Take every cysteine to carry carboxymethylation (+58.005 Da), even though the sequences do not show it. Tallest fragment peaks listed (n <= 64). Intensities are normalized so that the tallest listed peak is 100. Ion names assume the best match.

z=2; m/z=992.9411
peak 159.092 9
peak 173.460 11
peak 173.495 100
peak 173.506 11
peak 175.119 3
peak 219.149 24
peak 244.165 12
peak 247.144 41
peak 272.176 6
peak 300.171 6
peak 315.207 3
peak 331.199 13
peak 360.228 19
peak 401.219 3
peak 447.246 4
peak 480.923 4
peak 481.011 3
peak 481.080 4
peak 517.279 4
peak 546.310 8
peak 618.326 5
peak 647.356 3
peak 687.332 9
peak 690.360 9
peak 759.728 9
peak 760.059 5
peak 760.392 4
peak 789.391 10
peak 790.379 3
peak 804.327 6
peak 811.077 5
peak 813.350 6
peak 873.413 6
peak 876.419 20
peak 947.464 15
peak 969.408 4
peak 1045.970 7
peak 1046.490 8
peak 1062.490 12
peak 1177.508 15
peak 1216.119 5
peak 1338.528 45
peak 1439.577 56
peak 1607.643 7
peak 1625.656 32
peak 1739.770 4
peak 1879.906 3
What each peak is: Imm-W at 159.09, a2 at 219.15, y2 at 244.17, b2 at 247.14, int IW-CO at 272.18, int IW at 300.17, y3 at 331.20, b3 at 360.23, int IWT at 401.22, y4 at 517.28, b4 at 546.31, y5 at 618.33, b5 at 647.36, y7 at 789.39, y14-H2O++ at 804.33, y8 at 876.42, y9 at 947.46, y10 at 1062.49, y11 at 1177.51, y12 at 1338.53, y13 at 1439.58, y14-H2O at 1607.64, y14 at 1625.66
Best match: VFIWTCDDASGNTWSPK
Confidence: near certain
Calculated mass: 1983.8673 Da
Precursor mass error: +0.2 ppm
Explained intensity: 62%
Bonds covered: 13 of 16
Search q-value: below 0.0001
Precursor neutral mass: 1983.868 Da
Residues the ladder does not order: V1-F2, G11-N12, P16-K17

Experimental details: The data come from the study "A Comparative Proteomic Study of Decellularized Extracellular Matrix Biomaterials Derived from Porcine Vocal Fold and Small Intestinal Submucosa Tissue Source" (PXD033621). In terms of species, the sample is from Sus scrofa. Conditions of this sample: material: vocal fold; treatment: native (not decellularized). Protease for the digest: trypsin. Mass spectrometer used: Orbitrap Fusion.